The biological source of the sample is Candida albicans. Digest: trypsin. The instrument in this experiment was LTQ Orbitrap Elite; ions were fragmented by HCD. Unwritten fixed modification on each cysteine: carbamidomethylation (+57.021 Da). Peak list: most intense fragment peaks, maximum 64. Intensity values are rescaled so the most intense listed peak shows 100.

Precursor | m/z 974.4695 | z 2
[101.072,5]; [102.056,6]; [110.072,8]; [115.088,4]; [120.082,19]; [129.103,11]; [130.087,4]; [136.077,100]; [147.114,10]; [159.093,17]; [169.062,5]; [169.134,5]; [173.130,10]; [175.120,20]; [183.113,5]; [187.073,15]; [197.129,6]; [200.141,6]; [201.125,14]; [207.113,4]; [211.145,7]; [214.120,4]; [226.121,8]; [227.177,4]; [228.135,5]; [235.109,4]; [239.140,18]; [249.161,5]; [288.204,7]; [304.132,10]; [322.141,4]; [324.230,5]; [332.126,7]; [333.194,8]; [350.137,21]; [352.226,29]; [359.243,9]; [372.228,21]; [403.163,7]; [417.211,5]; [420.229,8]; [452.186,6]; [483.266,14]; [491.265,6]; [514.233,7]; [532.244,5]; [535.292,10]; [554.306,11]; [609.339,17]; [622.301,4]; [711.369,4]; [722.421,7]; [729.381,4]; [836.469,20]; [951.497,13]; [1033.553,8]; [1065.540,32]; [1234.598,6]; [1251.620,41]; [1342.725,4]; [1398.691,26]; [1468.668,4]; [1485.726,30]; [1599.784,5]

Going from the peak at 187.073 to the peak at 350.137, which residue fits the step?
The step is 163.064; tyrosine (Y) has residue mass 163.063 and matches it.

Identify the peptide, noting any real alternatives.
EGYLSFWNDNISYALR
Confidence: secure
Also possible: nothing close

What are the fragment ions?
a1 102.056; imm(F) 120.082; imm(Y) 136.077; imm(W) 159.093; b2-H2O 169.062; LS-CO internal 173.130; y1 175.120; LS-H2O internal 183.113; b2 187.073; NI-CO internal 200.141; LS internal 201.125; SF-CO internal 207.113; NI internal 228.135; SF internal 235.109; y2 288.204; a3 322.141; b3-H2O 332.126; b3 350.137; y3 359.243; b5-H2O 532.244; y5 609.339; y6 722.421; y7 836.469; y8 951.497; y9 1065.540; y10-NH3 1234.598; y10 1251.620; y11 1398.691; y12 1485.726

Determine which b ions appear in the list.
b2 and b3.

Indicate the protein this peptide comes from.
Vacuolar protein sorting-associated protein 74 (CAALFM_C202000WA, A0A1D8PGG5), residues 74 to 89.